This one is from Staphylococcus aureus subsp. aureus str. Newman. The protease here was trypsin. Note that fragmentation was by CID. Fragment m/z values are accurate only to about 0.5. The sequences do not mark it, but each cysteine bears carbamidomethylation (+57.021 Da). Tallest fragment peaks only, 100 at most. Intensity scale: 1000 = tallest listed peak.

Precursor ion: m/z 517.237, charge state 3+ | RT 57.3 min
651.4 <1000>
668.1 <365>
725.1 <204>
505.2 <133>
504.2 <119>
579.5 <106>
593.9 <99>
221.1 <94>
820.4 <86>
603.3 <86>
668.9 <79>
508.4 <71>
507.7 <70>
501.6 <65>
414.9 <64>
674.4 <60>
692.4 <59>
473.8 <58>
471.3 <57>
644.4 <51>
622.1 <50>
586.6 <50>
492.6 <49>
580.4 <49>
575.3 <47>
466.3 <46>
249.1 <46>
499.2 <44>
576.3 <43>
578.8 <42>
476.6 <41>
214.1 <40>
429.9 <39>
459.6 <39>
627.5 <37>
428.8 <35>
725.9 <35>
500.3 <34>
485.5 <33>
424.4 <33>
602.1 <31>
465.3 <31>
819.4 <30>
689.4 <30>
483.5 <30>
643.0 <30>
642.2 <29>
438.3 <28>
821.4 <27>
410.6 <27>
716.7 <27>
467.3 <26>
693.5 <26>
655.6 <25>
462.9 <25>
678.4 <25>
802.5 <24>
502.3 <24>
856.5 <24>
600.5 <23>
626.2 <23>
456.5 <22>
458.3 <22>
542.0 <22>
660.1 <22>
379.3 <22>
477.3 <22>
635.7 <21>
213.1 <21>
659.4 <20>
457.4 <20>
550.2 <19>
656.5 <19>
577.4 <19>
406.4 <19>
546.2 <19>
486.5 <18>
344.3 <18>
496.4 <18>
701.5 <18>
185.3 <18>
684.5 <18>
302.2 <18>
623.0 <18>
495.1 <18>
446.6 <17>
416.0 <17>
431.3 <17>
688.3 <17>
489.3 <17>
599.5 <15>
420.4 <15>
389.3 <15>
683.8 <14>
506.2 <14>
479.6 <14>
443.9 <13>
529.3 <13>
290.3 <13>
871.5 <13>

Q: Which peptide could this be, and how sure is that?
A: TFDSDIQNHVMDK
Conf.: 95%
Could also be: none close

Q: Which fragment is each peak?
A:
a2: 221.1
b2: 249.1
b10^2+: 579.5
y10^2+: 593.9
y11^2+: 651.4
y12^2+: 725.1

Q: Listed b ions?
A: b2 and b10.

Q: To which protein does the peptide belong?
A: Peptidase M20 dimerisation domain-containing protein (NWMN_0511, A0A0H3K762), residues 263 to 275.

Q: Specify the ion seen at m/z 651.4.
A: For m/z 651.4, the assignment is y11^2+: the last 11 residues (DSDIQNHVMDK), charge 2+.

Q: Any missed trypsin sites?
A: Count: 0.